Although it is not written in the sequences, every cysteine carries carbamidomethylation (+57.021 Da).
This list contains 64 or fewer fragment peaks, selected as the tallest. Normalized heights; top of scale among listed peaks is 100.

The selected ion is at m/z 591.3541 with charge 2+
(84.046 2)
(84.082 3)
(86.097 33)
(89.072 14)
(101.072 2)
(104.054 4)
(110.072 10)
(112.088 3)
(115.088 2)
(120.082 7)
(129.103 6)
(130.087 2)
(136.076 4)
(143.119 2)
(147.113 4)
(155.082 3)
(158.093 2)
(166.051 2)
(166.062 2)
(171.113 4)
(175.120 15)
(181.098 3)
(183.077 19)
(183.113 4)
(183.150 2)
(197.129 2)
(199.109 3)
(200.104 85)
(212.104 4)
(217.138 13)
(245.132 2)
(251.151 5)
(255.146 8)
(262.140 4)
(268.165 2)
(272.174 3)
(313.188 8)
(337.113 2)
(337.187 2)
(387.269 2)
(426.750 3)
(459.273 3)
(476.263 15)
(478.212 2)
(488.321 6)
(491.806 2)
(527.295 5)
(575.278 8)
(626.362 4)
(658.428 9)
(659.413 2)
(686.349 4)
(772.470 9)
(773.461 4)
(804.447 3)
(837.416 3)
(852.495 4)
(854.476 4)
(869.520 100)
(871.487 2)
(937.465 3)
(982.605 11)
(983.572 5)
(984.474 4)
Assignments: {"175.120": "y1", "387.269": "y3", "488.321": "y4", "658.428": "y6", "772.470": "y7", "869.520": "y8", "982.605": "y9", "491.806": "y9²⁺", "200.104": "b2", "313.188": "b3", "158.093": "y1-NH3", "852.495": "y8-NH3", "426.750": "y8-NH3²⁺", "183.077": "b2-NH3", "143.119": "int(GL-CO)", "171.113": "int(GL)", "212.104": "int(PN)", "84.046": "imm. Q-NH3", "86.097": "imm. L/I", "101.072": "imm. Q", "112.088": "imm. R-NH3"}
Best candidate: AQLPNGLTVLR
Confidence: very high, 99%
Other contenders: n/a
PTMs: none
Chemical formula: C52H92N16O15
Mass error: +0.7 ppm
Intensity explained: 63%
Cleavages seen: 7 of 10
From protein: Peptidase M16 inactive domain protein (SRIMR7_10005, A0ABY3YWU7)
Measured neutral mass: 1180.694 Da

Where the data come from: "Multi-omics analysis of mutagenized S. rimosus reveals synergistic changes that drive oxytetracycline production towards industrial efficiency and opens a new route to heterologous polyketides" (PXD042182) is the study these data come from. Sampled organism(s): Streptomyces rimosus subsp. rimosus. Conditions of this sample: material: cells. Cleaved with trypsin. The mass spectrometer was Q Exactive HF. Multiply charged fragments may be listed at their singly charged m/z, since the data were charge-deconvoluted.